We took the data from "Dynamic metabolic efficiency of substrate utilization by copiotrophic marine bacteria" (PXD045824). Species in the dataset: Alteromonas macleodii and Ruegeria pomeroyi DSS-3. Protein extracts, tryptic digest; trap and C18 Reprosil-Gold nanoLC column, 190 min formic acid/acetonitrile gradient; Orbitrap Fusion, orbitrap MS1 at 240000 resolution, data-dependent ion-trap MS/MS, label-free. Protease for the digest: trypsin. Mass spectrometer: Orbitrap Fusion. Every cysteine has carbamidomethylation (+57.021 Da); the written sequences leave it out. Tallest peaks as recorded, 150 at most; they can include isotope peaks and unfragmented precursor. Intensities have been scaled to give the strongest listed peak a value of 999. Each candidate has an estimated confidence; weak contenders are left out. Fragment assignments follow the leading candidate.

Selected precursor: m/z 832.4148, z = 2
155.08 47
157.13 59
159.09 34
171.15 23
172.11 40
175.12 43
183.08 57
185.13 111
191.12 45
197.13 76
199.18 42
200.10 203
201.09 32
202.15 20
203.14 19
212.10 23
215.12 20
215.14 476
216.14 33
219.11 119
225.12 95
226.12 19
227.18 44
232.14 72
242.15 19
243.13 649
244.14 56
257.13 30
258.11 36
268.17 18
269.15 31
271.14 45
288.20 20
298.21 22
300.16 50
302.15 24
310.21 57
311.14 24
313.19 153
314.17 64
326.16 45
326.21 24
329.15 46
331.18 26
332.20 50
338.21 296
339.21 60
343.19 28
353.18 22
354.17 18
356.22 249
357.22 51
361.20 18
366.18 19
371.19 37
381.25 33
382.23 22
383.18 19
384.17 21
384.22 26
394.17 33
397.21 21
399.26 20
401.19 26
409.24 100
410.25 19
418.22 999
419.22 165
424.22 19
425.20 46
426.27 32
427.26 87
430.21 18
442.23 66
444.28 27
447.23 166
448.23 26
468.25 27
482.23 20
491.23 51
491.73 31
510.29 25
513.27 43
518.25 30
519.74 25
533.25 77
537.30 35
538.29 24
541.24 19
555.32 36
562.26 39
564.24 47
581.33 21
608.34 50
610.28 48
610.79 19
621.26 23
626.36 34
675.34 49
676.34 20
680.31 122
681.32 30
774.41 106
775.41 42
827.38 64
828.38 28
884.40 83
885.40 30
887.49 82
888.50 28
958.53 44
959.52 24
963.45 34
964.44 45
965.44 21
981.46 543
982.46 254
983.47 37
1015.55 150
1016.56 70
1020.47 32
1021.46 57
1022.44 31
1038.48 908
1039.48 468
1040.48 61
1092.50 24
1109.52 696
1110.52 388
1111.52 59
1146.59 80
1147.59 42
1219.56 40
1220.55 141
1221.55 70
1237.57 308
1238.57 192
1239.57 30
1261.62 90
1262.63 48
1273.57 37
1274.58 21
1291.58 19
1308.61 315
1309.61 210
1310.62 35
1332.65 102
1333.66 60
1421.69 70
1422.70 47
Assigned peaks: 155.08 (GP internal), 157.13 (LA-CO internal), 159.09 (imm W), 172.11 (AQ-CO internal), 185.13 (LA internal), 199.18 (LL-CO internal), 200.10 (AQ internal), 212.10 (GPG internal), 215.12 (y2-NH3), 215.14 (a2), 216.14 (a2 isotope), 225.12 (b2-H2O), 226.12 (AGP internal), 227.18 (LL internal), 232.14 (y2), 243.13 (b2), 244.14 (b2 isotope), 257.13 (QAG internal), 271.14 (AQA internal), 298.21 (LLA internal), 302.15 (PGF internal), 313.19 (LAQ internal), 338.21 (b3-H2O), 339.21 (b3-H2O isotope), 343.19 (WR internal), 356.22 (b3), 357.22 (b3 isotope), 384.22 (LAQA internal), 399.26 (a4), 401.19 (y3-NH3), 409.24 (b4-H2O), 410.25 (b4-H2O isotope), 418.22 (y3), 419.22 (y3 isotope), 426.27 (LLAQ internal), 427.26 (b4), 482.23 (y8-H2O 2+), 491.23 (y8 2+), 491.73 (y8 2+ isotope), 519.74 (y9 2+), 533.25 (y4), 537.30 (b5-H2O), 538.29 (b5-NH3), 555.32 (b5), 608.34 (b6-H2O), 610.28 (y11-H2O 2+), 610.79 (y11-H2O 2+ isotope), 626.36 (b6), 680.31 (y5), 681.32 (y5 isotope), 827.38 (y6), 828.38 (y6 isotope), 884.40 (y7), 885.40 (y7 isotope), 963.45 (y8-H2O), 981.46 (y8), 982.46 (y8 isotope), 983.47 (y8 2nd isotope), 1020.47 (y9-H2O), 1021.46 (y9-NH3), 1038.48 (y9), 1039.48 (y9 isotope), 1040.48 (y9 2nd isotope), 1109.52 (y10), 1110.52 (y10 isotope), 1111.52 (y10 2nd isotope), 1219.56 (y11-H2O), 1220.55 (y11-NH3), 1221.55 (y11-NH3 isotope), 1237.57 (y11), 1238.57 (y11 isotope), 1239.57 (y11 2nd isotope), 1291.58 (y12-NH3), 1308.61 (y12), 1309.61 (y12 isotope), 1310.62 (y12 2nd isotope), 1421.69 (y13), 1422.70 (y13 isotope)
Match: ELLAQAGPGFFDWRG, probability 0.99
Modified residues: none; Monoisotopic mass: 1662.8154 Da; Precursor error: -0.2 ppm; Intensity explained: 77%; From protein: Porphobilinogen deaminase (hemC, Q5LMB4); Position in protein: 305-319; Protein's organism: Ruegeria pomeroyi
Likely interfering peptide: FAIADMGAIVLDGSGAR/2 at m/z 832.43, with 175.12 (y1), 219.11 (b2), 332.20 (b3), 447.23 (y5), 562.26 (y6), 675.34 (y7), 774.41 (y8), 887.49 (y9), 958.53 (y10), 1015.55 (y11), 1146.59 (y12), 1261.62 (y13), 1332.65 (y14)